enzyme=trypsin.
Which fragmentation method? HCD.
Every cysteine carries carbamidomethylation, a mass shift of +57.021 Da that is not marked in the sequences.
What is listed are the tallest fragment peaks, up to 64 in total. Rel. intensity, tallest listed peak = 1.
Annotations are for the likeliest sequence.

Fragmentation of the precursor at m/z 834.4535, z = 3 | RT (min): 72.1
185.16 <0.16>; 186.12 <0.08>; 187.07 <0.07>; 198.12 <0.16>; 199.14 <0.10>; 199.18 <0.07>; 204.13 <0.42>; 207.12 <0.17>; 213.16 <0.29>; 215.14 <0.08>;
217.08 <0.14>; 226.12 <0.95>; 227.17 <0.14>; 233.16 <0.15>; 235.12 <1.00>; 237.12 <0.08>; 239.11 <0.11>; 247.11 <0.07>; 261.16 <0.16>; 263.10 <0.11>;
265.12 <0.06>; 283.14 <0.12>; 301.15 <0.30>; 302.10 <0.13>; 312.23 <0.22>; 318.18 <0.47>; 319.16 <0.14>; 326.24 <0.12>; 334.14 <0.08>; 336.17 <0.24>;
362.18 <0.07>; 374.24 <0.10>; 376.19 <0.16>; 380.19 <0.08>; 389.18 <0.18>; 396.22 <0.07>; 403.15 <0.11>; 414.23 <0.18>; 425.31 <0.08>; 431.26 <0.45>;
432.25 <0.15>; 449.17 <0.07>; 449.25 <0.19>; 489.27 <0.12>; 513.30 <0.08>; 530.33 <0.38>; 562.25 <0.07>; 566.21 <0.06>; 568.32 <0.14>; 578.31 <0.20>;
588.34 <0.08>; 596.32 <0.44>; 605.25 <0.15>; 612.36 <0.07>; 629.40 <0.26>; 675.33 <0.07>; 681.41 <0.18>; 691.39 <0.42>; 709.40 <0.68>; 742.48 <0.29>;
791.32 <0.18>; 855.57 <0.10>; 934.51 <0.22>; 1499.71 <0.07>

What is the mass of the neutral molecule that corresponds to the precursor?
Take the m/z, subtract 1.00728, multiply what remains by 3, and you get 2500.339 Da.

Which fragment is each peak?
204.13  y2
318.18  y3
431.26  y4
530.33  y5
629.40  y6
742.48  y7
855.57  y8
235.12  b2
336.17  b3
449.25  b4
596.32  b5
709.40  b6
934.51  b8
1499.71  b13
186.12  y2-18
301.15  y3-17
414.23  y4-17
513.30  y5-17
578.31  b5-18
691.39  b6-18
207.12  a2
568.32  a5
681.41  a6
185.16  internal-LV-28
187.07  internal-DA
198.12  internal-PQ-28
199.14  internal-VV
199.18  internal-IL-28
213.16  internal-LV
215.14  internal-TL
217.08  internal-TD
226.12  internal-PQ
227.17  internal-IL
233.16  internal-LF-28
237.12  internal-YT-28
239.11  internal-HT
247.11  internal-YT-18
261.16  internal-LF
263.10  internal-DF
265.12  internal-YT
302.10  internal-DAD
312.23  internal-LVV
326.24  internal-ILV
334.14  internal-ADF
374.24  internal-LFL
376.19  internal-DFI
389.18  internal-PQY
403.15  internal-TDAD
425.31  internal-ILVV
449.17  internal-DADF
489.27  internal-DFIL
605.25  internal-PQYTD

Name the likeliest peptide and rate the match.
PHTLFLPQYTDADFILVVLNGK
Reliability: secure

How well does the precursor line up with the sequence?
theoretical_mz=834.4528; error=+0.8 ppm.

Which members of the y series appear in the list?
y2, y3, y4, y5, y6, y7 and y8.

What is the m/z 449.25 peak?
mz=449.25; ion=b4; description=the first 4 residues (PHTL), charge 1+